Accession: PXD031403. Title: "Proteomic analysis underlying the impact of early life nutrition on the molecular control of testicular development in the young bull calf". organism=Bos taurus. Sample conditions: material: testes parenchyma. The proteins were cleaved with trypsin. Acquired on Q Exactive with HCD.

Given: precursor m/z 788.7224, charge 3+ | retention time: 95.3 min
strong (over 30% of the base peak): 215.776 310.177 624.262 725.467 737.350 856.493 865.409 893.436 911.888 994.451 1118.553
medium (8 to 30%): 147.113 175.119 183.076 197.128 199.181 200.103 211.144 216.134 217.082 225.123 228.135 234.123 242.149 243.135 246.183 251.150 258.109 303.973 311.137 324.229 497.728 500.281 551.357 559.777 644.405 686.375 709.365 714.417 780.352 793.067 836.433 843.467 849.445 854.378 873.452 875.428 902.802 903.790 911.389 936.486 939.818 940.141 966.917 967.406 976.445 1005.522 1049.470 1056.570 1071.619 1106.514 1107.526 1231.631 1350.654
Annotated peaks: 500.281 y4+, 836.433 y15-H2O++, 175.119 y1+, 875.428 b15++
Sequence: HQDFFGLFHHVVLGDDPEVR
Confidence in the match: low
Not ruled out: none close
Measured neutral mass: 2363.145 Da